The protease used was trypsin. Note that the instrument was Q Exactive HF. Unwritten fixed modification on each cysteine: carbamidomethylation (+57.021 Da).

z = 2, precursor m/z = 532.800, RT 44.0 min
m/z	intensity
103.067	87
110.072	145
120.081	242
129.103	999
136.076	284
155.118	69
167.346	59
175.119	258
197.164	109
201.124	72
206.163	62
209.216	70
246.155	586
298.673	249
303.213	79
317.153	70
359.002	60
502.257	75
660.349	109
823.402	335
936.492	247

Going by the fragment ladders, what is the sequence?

In neutral form, the 2+ precursor at m/z 532.800 has a mass of 1063.585 Da.

Reading from the C-terminal end, the y series starts at water plus a proton (19.018):
y1 175.119: +156.101 = R
y2 246.155: +71.036 = A
y? 660.349: +414.194 = unidentified residues
y? 823.402: +163.053 = Y
y? 936.492: +113.090 = L/I
From the final y ion to the whole peptide (MH+): 128.10 = K

These singly charged ions give only part of the sequence: KLY{414.194}AR. L stands for leucine or isoleucine, which have the same mass.

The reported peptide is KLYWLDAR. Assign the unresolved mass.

Gap 414.194 -> WLD (414.190)
Calculated mass 1063.581 Da; observed 1063.585 Da.

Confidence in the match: 0.99
Peaks accounted for:
246.16  y2
823.40  y6
136.08  immonium Y
175.12  y1
936.49  y7
660.35  y5